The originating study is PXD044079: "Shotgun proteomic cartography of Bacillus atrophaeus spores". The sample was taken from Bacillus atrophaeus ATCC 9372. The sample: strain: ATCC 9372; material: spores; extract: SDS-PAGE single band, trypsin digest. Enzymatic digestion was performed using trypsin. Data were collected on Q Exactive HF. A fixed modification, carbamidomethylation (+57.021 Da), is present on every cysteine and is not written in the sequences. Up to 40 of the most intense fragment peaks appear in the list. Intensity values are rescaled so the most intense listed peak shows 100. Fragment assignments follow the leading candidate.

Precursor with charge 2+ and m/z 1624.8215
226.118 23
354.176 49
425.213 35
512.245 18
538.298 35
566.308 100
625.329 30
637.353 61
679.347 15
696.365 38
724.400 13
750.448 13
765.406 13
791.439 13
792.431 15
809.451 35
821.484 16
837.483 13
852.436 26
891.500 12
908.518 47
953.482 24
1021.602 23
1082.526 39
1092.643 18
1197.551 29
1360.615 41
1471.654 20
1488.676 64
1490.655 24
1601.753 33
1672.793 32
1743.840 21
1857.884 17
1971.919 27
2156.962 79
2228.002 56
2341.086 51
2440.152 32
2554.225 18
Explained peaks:
m/z 566.308: y4
m/z 765.406: y6 +QA
m/z 852.436: y7 +S
m/z 953.482: y8 +T
m/z 1082.526: y9 +E
m/z 1197.551: y10 +D
m/z 1360.615: y11 +Y
m/z 1488.676: y12 +Q
m/z 1601.753: y13 +I
m/z 1672.793: y14 +A
m/z 1743.840: y15 +A
m/z 1857.884: y16 +N
m/z 1971.919: y17 +N
m/z 625.329: b6
m/z 696.365: b7 +A
m/z 809.451: b8 +I
m/z 908.518: b9 +V
m/z 1021.602: b10 +L
m/z 1092.643: b11 +A
m/z 1471.654: y12-NH3
m/z 679.347: b7-NH3
m/z 791.439: b8-H2O
m/z 792.431: b8-NH3
m/z 891.500: b9-NH3
m/z 226.118: int PQ
m/z 354.176: int PQQ
m/z 425.213: int PQQA
m/z 538.298: int PQQAI
Candidate sequences: {"ALSPQQAIVLAGQNNAAIQYDETSQAPFFR": 0.99}
PTMs: none | Elemental formula: C144H222N40O46 | Theoretical neutral mass: 3247.6262 Da | Cleavages seen: 19 of 29 | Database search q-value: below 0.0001 | Source protein: Spore peptidoglycan hydrolase (BATR1942_18690, A0ABN3ZFU9) | Species: Bacillus atrophaeus | Order taken from the database: A1-Q6, G12-Q13, Q25-A26, P27-R30